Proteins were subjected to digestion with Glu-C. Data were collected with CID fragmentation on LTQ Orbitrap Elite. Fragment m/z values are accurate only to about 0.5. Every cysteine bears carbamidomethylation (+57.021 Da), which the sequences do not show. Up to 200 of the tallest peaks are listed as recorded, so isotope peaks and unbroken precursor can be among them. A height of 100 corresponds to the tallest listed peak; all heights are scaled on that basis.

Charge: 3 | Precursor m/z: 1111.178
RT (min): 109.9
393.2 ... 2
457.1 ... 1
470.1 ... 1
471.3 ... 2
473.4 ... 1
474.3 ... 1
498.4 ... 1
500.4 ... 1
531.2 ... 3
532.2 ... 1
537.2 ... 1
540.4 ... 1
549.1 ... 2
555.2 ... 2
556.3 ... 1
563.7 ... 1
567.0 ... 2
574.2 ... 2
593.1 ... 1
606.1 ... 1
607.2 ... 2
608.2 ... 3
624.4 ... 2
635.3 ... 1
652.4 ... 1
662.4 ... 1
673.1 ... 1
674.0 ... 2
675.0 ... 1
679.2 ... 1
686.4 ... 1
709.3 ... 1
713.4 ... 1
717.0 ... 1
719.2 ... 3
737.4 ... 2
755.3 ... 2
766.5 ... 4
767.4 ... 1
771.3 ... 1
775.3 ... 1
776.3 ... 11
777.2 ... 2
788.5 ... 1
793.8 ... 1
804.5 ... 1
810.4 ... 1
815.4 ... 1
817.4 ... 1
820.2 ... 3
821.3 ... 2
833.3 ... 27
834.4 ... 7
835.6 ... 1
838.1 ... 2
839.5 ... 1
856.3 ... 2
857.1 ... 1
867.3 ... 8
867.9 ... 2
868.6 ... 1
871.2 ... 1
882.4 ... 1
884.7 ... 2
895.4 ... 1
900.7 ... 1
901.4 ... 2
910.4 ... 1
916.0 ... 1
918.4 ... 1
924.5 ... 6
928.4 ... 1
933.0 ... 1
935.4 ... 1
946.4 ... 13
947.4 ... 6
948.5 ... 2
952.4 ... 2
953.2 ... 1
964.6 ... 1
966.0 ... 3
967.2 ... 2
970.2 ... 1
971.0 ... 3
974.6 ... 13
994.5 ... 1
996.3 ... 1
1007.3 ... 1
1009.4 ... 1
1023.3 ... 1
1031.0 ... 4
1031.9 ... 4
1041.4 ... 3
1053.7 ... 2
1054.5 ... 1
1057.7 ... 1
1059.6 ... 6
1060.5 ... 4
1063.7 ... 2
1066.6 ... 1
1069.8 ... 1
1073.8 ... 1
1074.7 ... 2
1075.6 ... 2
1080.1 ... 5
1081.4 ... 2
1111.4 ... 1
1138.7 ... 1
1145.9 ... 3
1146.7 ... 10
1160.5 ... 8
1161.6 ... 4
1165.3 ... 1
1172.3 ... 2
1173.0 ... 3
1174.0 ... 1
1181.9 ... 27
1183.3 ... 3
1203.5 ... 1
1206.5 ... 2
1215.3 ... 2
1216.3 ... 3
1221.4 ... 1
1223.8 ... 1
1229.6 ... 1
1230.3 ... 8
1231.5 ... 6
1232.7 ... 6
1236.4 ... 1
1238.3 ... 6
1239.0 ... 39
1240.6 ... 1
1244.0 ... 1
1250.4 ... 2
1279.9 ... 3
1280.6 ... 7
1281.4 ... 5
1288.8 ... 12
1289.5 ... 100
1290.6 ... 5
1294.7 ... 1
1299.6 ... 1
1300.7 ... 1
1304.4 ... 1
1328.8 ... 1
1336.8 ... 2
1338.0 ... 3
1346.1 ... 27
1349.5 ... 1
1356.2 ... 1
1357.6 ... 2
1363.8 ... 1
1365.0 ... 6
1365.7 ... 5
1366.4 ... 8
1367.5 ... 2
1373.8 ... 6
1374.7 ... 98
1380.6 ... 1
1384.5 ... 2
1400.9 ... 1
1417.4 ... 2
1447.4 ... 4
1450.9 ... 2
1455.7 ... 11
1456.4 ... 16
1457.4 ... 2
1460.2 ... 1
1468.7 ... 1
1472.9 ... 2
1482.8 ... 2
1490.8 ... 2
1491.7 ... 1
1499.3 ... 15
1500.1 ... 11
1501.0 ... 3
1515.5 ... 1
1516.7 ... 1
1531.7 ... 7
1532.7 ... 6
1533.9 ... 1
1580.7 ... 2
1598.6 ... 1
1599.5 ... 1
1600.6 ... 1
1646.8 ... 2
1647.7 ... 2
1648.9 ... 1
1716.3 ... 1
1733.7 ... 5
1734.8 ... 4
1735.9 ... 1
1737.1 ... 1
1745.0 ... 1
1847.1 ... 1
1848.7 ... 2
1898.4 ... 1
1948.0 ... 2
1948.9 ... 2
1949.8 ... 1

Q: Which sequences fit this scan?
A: SSCSYGLTNADDITLSDWNATILGPAHSVHE (confidence 99%)

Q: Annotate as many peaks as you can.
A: 608.2 y5 | 776.3 y7 | 777.2 y7 M+1 | 833.3 y8 | 856.3 b8 | 857.1 b8 M+1 | 867.3 y16++ | 946.4 y9 | 947.4 y9 M+1 | 952.4 b9-H2O | 953.2 b9-H2O M+1 | 974.6 y18++ | 1031.0 y19++ | 1059.6 y10 | 1060.5 y10 M+1 | 1145.9 y21++ | 1160.5 y11 | 1161.6 y11 M+1 | 1181.9 y22++ | 1230.3 y23-NH3++ | 1231.5 y12 | 1239.0 y23++ | 1289.5 y24++ | 1346.1 y25++ | 1366.4 b13-H2O | 1384.5 b13 | 1455.7 y27++ | 1499.3 y28++ | 1531.7 y14 | 1532.7 y14 M+1 | 1733.7 y16 | 1734.8 y16 M+1 | 1948.0 y18 | 1948.9 y18 M+1

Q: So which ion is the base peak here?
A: You are looking at y24++ at m/z 1289.5, which corresponds to the last 24 residues (TNADDITLSDWNATILGPAHSVHE), charge 2+.

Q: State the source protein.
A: Ubiquitin-conjugating enzyme spm2 (spm2, O74983), residues 24 to 54.